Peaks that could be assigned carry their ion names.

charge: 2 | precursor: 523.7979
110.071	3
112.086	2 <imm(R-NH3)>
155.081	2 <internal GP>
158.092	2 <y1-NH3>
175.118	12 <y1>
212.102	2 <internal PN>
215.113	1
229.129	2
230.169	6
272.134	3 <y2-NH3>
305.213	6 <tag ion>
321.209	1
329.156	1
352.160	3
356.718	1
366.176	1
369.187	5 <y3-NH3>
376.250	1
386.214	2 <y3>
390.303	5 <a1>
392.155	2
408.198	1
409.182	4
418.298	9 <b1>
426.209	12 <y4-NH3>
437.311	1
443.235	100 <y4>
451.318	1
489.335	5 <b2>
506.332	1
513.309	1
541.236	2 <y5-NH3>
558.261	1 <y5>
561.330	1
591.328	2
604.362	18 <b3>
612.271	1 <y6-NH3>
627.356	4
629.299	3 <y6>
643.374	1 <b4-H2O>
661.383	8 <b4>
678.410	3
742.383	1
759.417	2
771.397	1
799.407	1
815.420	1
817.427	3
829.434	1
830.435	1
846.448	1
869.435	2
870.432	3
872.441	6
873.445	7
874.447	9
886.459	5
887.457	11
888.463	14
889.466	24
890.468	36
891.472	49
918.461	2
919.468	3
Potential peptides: {"[TMTpro]-LADGPNR": "99%"}
Modifications: a TMTpro tag on the N-terminus
Molecular formula: C38[13C]7H76N12[15N]2O14
Calculated mass: 1045.5841 Da
Error: -2.7 ppm
Backbone bonds with an ion: 5 of 6
Protein: Soluble scavenger receptor cysteine-rich domain-containing protein SSC5D (SSC5D, A1L4H1)
Residues: 774-780
Organism: Homo sapiens
Neutral mass: 1045.581 Da
Order not shown by the fragments: P5-N6

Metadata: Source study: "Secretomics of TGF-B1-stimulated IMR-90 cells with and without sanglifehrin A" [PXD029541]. The biological material was derived from Homo sapiens. Conditions of this sample: strain: IMR-90; material: lung fibroblast culture supernatant (secretome); method: TMT multiplexed, Orbitrap Fusion Lumos; extract: tryptic peptides. Proteolytic enzyme: trypsin.